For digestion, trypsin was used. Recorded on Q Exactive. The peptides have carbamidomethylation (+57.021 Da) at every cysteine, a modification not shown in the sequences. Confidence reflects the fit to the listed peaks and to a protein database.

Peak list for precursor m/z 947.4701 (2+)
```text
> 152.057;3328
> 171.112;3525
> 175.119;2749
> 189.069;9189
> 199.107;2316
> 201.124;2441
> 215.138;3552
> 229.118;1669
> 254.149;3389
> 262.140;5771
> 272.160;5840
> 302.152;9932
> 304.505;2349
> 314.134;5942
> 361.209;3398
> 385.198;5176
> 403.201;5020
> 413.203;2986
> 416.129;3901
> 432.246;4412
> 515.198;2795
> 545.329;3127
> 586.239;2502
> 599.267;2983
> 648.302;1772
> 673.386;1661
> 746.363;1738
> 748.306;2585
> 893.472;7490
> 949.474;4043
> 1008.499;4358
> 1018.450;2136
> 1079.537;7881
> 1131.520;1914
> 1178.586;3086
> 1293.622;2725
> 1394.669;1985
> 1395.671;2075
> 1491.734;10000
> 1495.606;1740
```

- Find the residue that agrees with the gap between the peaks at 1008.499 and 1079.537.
  The gap equals 71.038 and corresponds to alanine (A), which has a residue mass of 71.037.

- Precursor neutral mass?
  The neutral mass is 1892.926 Da, from (m/z − 1.00728) × 2.

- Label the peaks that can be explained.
  171.112 -> internal GL, 189.069 -> b2+, 199.107 -> internal TP, 215.138 -> internal LT, 254.149 -> internal GLT-H2O, 262.140 -> y2+, 272.160 -> internal GLT, 302.152 -> b3+, 314.134 -> internal PTD, 361.209 -> y3+, 403.201 -> b4+, 413.203 -> internal PTDV, 432.246 -> y4+, 545.329 -> y5+, 599.267 -> internal PTDVAD, 673.386 -> y6+, 746.363 -> y14++, 893.472 -> y8+, 1008.499 -> y9+, 1079.537 -> y10+, 1293.622 -> y12+, 1394.669 -> y13+, 1395.671 -> y13+ isotope, 1491.734 -> y14+

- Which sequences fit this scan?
  MGLTPTDVADGYQLAVDK [firm, 99%]

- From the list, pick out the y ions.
  y2, y3, y4, y5, y6, y8, y9, y10, y12, y13 and y14.